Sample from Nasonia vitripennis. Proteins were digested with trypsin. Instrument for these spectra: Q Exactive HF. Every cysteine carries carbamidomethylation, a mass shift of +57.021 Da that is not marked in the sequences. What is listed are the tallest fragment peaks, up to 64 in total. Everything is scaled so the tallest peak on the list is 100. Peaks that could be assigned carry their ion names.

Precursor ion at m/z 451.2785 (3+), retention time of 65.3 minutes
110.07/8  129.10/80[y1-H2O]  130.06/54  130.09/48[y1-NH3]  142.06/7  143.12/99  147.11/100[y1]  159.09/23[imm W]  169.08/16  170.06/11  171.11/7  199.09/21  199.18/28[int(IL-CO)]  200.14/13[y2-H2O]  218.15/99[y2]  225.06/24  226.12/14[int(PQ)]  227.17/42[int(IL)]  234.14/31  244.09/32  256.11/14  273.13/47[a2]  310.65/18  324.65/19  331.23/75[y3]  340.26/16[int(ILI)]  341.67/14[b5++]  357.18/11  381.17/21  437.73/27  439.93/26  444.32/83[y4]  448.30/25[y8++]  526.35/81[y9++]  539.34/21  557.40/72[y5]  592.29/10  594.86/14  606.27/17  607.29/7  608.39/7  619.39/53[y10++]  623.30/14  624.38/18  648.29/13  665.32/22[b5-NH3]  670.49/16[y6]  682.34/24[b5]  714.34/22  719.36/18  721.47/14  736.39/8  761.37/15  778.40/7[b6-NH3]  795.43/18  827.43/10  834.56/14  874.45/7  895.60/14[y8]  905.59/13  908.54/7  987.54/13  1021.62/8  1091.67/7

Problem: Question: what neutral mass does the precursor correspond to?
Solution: Result 1350.814 Da; calc: (m/z − 1.00728) × 3.

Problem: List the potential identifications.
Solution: NWRPQILILAK (confident)

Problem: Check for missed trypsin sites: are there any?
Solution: It has none.

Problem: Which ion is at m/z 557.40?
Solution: Peak at m/z 557.40, assigned y5: the last 5 residues (LILAK), charge 1+.

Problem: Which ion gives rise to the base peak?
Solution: The identity of the m/z 147.11 peak is y1: the last residue (K), charge 1+.